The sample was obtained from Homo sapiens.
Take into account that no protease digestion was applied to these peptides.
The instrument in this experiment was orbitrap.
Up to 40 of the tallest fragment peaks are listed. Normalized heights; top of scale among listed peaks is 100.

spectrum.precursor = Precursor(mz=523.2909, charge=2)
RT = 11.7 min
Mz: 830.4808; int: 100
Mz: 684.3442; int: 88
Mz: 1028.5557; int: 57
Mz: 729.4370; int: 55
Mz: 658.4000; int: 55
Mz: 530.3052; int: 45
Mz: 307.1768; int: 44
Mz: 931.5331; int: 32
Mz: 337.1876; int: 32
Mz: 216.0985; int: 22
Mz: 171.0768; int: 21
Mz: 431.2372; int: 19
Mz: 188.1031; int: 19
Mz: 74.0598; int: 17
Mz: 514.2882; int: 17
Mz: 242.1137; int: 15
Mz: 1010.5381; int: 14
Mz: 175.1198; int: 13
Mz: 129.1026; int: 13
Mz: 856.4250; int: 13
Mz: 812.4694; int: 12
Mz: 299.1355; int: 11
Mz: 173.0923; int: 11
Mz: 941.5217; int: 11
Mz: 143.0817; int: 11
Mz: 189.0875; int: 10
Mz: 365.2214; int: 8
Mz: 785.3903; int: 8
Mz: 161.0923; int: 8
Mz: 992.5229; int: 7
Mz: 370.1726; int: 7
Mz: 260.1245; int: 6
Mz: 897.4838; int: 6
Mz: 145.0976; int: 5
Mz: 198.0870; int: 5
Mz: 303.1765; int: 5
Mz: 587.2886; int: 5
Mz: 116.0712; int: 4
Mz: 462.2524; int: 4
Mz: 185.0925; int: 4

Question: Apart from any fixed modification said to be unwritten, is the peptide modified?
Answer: Nope.

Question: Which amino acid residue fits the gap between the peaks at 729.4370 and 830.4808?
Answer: The gap is 101.0438, which matches threonine (T), residue mass 101.0477.

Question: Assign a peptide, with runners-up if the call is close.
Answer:
  NTTAKVQQR, 99%

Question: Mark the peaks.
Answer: y1 = 175.1198 | y2 = 303.1765 | y3 = 431.2372 | y4 = 530.3052 | y5 = 658.4000 | y6 = 729.4370 | y6++ = 365.2214 | y7 = 830.4808 | y8 = 931.5331 | b2 = 216.0985 | y7-H2O = 812.4694 | b2-H2O = 198.0870 | b3-H2O = 299.1355 | b4-H2O = 370.1726 | a2 = 188.1031 | p-H2O++ = 514.2882 | internal TA-CO = 145.0976 | internal TA = 173.0923 | imm T = 74.0598

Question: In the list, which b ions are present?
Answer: b2.

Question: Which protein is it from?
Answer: Nuclear pore complex protein Nup155 (NUP155, O75694), residues 736 to 744.

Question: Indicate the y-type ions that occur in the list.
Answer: y1, y2, y3, y4, y5, y6, y7 and y8.

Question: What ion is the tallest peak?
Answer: What appears at m/z 830.4808 is y7, namely the last 7 residues (TAKVQQR), charge 1+.